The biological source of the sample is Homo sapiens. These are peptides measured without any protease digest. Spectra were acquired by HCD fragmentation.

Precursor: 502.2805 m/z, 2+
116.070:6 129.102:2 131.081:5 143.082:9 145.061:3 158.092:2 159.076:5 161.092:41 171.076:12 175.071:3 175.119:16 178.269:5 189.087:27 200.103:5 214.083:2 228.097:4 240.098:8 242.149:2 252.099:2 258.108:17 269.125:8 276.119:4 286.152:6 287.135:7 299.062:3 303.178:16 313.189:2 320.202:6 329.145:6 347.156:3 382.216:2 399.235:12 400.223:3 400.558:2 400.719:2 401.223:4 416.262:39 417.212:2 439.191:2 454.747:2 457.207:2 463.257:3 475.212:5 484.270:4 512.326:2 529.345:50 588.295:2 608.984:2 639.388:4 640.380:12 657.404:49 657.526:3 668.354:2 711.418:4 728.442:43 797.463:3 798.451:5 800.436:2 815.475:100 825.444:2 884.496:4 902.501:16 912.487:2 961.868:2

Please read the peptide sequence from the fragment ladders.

Since the precursor at m/z 502.2805 has charge 2+, its neutral mass is 1002.546 Da.

y series from the C-terminal end, starting value H2O + H+ (19.018):
y1 175.119: +156.101 = R
y2 303.178: +128.059 = Q
y3 416.262: +113.084 = L/I
y4 529.345: +113.083 = L/I
y5 657.404: +128.059 = Q
y6 728.442: +71.038 = A
y7 815.475: +87.033 = S
y8 902.501: +87.026 = S
Intact peptide (MH+) less the final y ion: 101.05 = T

Reading the b ions from the N-terminus, with a proton (1.007) as the start:
b2 189.087: +188.080 = possibly G + M, or S + T
b3 276.119: +87.032 = S
b4 347.156: +71.037 = A
b5 475.212: +128.056 = Q
b6 588.295: +113.083 = L/I
Interval from the last b ion to the full peptide (MH+ less H2O): 397.25 = an open gap

Answer: the peptide is TSSAQIIQR, with calculated mass 1002.546 Da. Telling L from I takes more than these masses.

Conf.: near certain
Peak annotations: 131.081 is internal SA-CO | 158.092 is y1-NH3 | 159.076 is internal SA | 161.092 is a2 | 171.076 is b2-H2O | 175.071 is internal SS | 175.119 is y1 | 189.087 is b2 | 200.103 is internal AQ | 242.149 is internal QI | 258.108 is b3-H2O | 269.125 is internal SAQ-H2O | 276.119 is b3 | 286.152 is y2-NH3 | 287.135 is internal SAQ | 303.178 is y2 | 313.189 is internal AQI | 329.145 is b4-H2O | 347.156 is b4 | 399.235 is y3-NH3 | 416.262 is y3 | 457.207 is b5-H2O | 475.212 is b5 | 529.345 is y4 | 588.295 is b6 | 640.380 is y5-NH3 | 657.404 is y5 | 711.418 is y6-NH3 | 728.442 is y6 | 797.463 is y7-H2O | 798.451 is y7-NH3 | 815.475 is y7 | 884.496 is y8-H2O | 902.501 is y8